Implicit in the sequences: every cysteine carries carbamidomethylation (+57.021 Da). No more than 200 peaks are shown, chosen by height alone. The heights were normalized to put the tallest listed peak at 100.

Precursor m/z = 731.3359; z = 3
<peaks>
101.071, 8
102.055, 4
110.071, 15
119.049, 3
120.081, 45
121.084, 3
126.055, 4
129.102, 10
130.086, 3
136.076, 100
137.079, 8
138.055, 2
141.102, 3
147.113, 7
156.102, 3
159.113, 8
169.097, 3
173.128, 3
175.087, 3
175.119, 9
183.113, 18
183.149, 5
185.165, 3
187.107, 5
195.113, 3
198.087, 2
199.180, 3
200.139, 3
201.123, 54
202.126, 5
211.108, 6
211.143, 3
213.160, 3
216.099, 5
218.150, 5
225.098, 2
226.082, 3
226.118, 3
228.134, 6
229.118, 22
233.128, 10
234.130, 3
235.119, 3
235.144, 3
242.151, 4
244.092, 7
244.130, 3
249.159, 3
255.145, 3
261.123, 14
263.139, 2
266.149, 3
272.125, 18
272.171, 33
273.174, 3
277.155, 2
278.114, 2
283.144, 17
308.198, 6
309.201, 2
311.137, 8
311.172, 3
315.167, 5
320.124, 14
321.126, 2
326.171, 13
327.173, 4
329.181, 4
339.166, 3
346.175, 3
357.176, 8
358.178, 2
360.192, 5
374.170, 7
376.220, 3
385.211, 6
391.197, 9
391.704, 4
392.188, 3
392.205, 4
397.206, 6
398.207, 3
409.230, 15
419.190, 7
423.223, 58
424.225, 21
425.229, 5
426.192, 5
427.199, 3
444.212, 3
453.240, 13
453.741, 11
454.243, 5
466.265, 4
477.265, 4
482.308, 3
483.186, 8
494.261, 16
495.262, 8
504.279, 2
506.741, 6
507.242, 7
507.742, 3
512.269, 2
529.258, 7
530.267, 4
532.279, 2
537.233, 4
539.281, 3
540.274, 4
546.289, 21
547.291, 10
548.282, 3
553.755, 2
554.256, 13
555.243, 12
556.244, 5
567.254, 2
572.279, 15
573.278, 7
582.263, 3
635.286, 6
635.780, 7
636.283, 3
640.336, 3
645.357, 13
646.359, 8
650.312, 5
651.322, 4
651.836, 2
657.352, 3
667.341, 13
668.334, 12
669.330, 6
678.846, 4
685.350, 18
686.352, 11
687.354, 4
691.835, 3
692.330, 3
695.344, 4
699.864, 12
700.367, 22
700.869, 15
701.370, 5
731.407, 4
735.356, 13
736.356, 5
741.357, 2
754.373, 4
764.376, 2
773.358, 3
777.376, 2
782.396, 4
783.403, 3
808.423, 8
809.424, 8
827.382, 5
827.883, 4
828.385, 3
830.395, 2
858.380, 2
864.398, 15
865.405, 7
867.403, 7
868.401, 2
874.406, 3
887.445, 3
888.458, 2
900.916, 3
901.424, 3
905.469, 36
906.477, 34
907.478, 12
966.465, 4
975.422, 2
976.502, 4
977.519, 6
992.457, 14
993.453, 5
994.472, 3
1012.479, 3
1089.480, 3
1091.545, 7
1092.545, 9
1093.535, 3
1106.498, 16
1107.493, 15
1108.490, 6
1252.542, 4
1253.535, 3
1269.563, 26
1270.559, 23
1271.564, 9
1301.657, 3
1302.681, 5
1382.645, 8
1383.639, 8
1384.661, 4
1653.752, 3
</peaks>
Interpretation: EVYFGDVIYNQEYYHPR [90%]
Modifications: none | Intensity explained: 39% | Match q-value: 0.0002 | Neutral mass: 2190.986 Da | Residues the ladder does not order: E1-V2, G5-D6
Peak labels: [(101.071, "Q immonium"), (102.055, "a1"), (110.071, "H immonium"), (120.081, "F immonium"), (121.084, "F immonium iso1"), (136.076, "Y immonium"), (137.079, "Y immonium iso1"), (175.119, "y1"), (201.123, "a2"), (202.126, "a2 iso1"), (211.108, "b2-H2O"), (229.118, "b2"), (255.145, "y2-NH3"), (272.125, "int GDV"), (272.171, "y2"), (273.174, "y2 iso1"), (320.124, "int FGD"), (321.126, "int FGD iso1"), (374.170, "b3-H2O"), (376.220, "int VIY"), (391.197, "int IYN"), (409.230, "y3"), (419.190, "int FGDV"), (483.186, "int YFGD"), (553.755, "y8++"), (635.286, "y9++"), (735.356, "y5"), (736.356, "y5 iso1"), (741.357, "y11++"), (827.382, "y13++"), (827.883, "y13++ iso1"), (828.385, "y13++ iso2"), (864.398, "y6"), (865.405, "y6 iso1"), (900.916, "y14++"), (901.424, "y14++ iso1"), (975.422, "y7-NH3"), (992.457, "y7"), (993.453, "y7 iso1"), (1089.480, "y8-NH3"), (1106.498, "y8"), (1107.493, "y8 iso1"), (1108.490, "y8 iso2"), (1252.542, "y9-NH3"), (1253.535, "y9-NH3 iso1"), (1269.563, "y9"), (1270.559, "y9 iso1"), (1271.564, "y9 iso2"), (1382.645, "y10"), (1383.639, "y10 iso1"), (1653.752, "y13")]

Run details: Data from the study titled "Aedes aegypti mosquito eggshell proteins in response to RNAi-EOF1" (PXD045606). Source species: Aedes aegypti aegypti. Eggshells enriched by Dounce homogenization and filtration, extracted in 6 M guanidine HCl, ethanol precipitated, run 1 cm into SDS-PAGE gel, in-gel trypsin/LysC digestion, Q Exactive Plus nanoESI LC-MS/MS. Proteins were digested with trypsin. Acquisition was done on Q Exactive Plus.